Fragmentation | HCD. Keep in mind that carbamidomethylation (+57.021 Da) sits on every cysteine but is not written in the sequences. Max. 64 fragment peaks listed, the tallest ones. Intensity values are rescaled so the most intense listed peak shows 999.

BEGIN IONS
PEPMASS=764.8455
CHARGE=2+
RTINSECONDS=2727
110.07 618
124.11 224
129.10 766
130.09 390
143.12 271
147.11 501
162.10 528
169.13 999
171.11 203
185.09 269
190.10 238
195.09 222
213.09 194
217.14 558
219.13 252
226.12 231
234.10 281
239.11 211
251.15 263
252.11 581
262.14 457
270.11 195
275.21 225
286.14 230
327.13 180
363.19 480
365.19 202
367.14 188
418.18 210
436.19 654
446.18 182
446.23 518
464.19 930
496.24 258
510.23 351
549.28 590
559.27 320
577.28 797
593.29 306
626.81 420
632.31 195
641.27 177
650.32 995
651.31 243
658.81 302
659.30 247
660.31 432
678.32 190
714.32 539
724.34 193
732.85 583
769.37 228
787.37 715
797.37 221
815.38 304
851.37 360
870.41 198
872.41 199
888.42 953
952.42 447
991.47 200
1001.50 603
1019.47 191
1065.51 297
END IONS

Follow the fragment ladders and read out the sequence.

With m/z 764.8455 and charge 2+, the precursor has a neutral mass of 1527.676 Da.

y ladder as read from the C-terminus, with water plus a proton (19.018) as the base:
y1 147.11: +128.09 = K
y2 262.14: +115.03 = D
y3 363.19: +101.05 = T
y4 510.23: +147.04 = M(+15.99)
y6 714.32: +204.09 = possibly F + G (order not shown)
y7 851.37: +137.05 = H
y8 952.42: +101.05 = T
y9 1065.51: +113.09 = L/I
The gap from the last y ion to the whole peptide (MH+) is 463.17, which corresponds to residues not identified by this step

Take a proton (1.007) as the start and read the b series from the N-terminus:
b2 213.09: +212.08 = possibly D + P (order not shown)
b3 270.11: +57.02 = G
b4 327.13: +57.02 = G
b5 464.19: +137.06 = H
b6 577.28: +113.09 = L/I
b7 678.32: +101.04 = T
b8 815.38: +137.06 = H
b9 872.41: +57.03 = G
b10 1019.47: +147.06 = F

So far the sequence reads <212.08>GGHLTHGFM(ox)TDK, with masses in place of the unread parts. L stands for leucine or isoleucine, which have the same mass.

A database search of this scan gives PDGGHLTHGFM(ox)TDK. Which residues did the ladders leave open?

Gap 212.08 -> PD (212.080)
Calculated mass 1527.678 Da; observed 1527.676 Da.

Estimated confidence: almost certain, 99%
Assignments: 110.07 is imm H | 129.10 is y1-H2O+ | 130.09 is y1-NH3+ | 147.11 is y1+ | 185.09 is a2+ | 213.09 is b2+ | 252.11 is GGH internal | 262.14 is y2+ | 270.11 is b3+ | 327.13 is b4+ | 363.19 is y3+ | 365.19 is GGHL internal | 367.14 is DGGH internal | 436.19 is a5+ | 446.18 is b5-H2O+ | 464.19 is b5+ | 510.23 is y4+ | 549.28 is a6+ | 559.27 is b6-H2O+ | 577.28 is b6+ | 626.81 is y12-CH4SO++ | 650.32 is y6-CH4SO+ | 658.81 is y12++ | 660.31 is b7-H2O+ | 678.32 is b7+ | 714.32 is y6+ | 732.85 is prec-CH4SO++ | 787.37 is y7-CH4SO+ | 797.37 is b8-H2O+ | 815.38 is b8+ | 851.37 is y7+ | 872.41 is b9+ | 888.42 is y8-CH4SO+ | 952.42 is y8+ | 991.47 is a10+ | 1001.50 is y9-CH4SO+ | 1019.47 is b10+ | 1065.51 is y9+